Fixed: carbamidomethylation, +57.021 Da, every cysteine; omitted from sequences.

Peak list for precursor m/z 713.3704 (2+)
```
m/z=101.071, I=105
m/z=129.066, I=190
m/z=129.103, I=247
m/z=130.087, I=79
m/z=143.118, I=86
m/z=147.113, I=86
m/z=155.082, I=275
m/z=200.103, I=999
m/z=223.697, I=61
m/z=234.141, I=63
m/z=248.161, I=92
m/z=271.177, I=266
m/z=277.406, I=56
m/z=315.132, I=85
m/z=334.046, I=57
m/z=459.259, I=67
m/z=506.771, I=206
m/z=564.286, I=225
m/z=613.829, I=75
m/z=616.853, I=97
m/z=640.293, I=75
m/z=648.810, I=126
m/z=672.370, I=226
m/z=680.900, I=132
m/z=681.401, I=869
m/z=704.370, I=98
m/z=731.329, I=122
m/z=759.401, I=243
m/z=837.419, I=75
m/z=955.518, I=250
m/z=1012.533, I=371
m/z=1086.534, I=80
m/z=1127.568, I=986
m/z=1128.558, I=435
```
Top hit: GAAVN[Deamidated]GPVSHSSLTK
Match probability: 99%
Alternatives: none
Modified residues: deamidation on N5 | Calculated mass: 1424.7260 Da | Mass error: +0.2 ppm | Bonds covered: 9 of 14 | Organism: Homo sapiens
Annotated peaks:
```
m/z=101.071, I=105 "a2"
m/z=129.066, I=190 "b2"
m/z=129.103, I=247 "y1-18"
m/z=130.087, I=79 "y1-17"
m/z=143.118, I=86 "?"
m/z=147.113, I=86 "y1"
m/z=155.082, I=275 "internal GP"
m/z=200.103, I=999 "b3"
m/z=223.697, I=61 "?"
m/z=234.141, I=63 "?"
m/z=248.161, I=92 "y2"
m/z=271.177, I=266 "?"
m/z=277.406, I=56 "?"
m/z=315.132, I=85 "?"
m/z=334.046, I=57 "?"
m/z=459.259, I=67 "?"
m/z=506.771, I=206 "y10^2+"
m/z=564.286, I=225 "y11^2+"
m/z=613.829, I=75 "y12^2+"
m/z=616.853, I=97 "?"
m/z=640.293, I=75 "?"
m/z=648.810, I=126 "?"
m/z=672.370, I=226 "y6"
m/z=680.900, I=132 "?"
m/z=681.401, I=869 "?"
m/z=704.370, I=98 "precursor-18^2+"
m/z=731.329, I=122 "?"
m/z=759.401, I=243 "y7"
m/z=837.419, I=75 "?"
m/z=955.518, I=250 "y9"
m/z=1012.533, I=371 "y10"
m/z=1086.534, I=80 "?"
m/z=1127.568, I=986 "y11"
m/z=1128.558, I=435 "?"
```

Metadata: Sample species: Homo sapiens. Protein cleavage by trypsin. Tandem mass spectra were obtained by HCD.